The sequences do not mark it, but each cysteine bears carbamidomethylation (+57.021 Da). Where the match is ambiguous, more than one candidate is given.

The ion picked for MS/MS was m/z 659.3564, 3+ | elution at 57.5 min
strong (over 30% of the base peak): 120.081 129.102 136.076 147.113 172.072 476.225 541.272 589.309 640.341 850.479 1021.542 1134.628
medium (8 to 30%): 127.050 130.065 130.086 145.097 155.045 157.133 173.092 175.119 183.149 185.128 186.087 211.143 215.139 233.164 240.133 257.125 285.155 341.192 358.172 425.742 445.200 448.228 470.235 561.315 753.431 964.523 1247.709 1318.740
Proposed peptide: GNLSTNAAILGNPLVAEHGK (0.99)
Molecular formula: C85H142N26O28 | Cleavages seen: 14 of 19 | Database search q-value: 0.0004 | Measured neutral mass: 1975.047 Da | Peptide ends: one end was not made by the enzyme | Residues the ladder does not order: G1-N2, S4-A7, H18-G19
Fragment matches: y1-H2O (129.10) | y1-NH3 (130.09) | y1 (147.11) | b2-NH3 (155.05) | internal-AI-CO (157.13) | b2 (172.07) | internal-PL-CO (183.15) | internal-AI (185.13) | internal-NA (186.09) | internal-PL (211.14) | internal-NAA (257.13) | b3 (285.16) | y3 (341.19) | internal-TNAA (358.17) | y8^2 (425.74) | y4 (470.24) | y5 (541.27) | y6 (640.34) | y7 (753.43) | y8 (850.48) | y9 (964.52) | y10 (1021.54) | y11 (1134.63) | y12 (1247.71) | y13 (1318.74)

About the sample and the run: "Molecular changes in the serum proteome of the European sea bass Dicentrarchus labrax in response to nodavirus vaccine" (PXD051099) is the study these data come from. Organism(s): Dicentrarchus labrax. Sample conditions: material: blood serum. Digest: trypsin. The mass spectrometer used for acquisition was Orbitrap Exploris 480.